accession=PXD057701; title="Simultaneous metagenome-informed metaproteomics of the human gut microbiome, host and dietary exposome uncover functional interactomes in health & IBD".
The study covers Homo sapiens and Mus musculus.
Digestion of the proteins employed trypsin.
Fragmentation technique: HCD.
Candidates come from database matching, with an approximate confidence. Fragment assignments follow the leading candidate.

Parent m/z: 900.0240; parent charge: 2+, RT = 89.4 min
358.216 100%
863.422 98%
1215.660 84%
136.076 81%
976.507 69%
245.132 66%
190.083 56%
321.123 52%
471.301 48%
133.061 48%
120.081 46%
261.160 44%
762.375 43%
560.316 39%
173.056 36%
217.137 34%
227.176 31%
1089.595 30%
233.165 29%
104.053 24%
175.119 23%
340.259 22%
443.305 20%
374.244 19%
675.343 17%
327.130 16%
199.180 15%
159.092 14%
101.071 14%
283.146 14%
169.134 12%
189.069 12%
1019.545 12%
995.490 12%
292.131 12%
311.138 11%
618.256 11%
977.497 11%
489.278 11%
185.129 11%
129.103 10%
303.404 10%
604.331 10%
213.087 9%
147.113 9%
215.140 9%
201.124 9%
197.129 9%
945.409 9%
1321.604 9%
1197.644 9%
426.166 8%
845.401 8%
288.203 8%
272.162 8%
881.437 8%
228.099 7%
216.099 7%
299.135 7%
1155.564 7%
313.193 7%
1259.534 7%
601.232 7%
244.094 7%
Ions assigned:
m/z 147.113: y1
m/z 604.331: y5
m/z 1019.545: y10
m/z 1215.660: y12
m/z 245.132: b2
m/z 358.216: b3
m/z 471.301: b4
m/z 129.103: y1-18
m/z 1197.644: y12-18
m/z 217.137: a2
m/z 443.305: a4
m/z 340.259: internal IIL
m/z 101.071: imm. Q
m/z 104.053: imm. M
Sequence: MIILLPVGTASVSQIEK (85%); anything else (15%)
Modifications: none; Formula: C81H143N19O24S; Calculated mass: 1798.0274 Da; Error: +3.4 ppm; Share of listed intensity explained: 30%; Protein's organism: Mus musculus; Precursor neutral mass: 1798.033 Da; Residues whose order the peaks leave open: M1-I2, P6-V7, G8-V12, S13-E16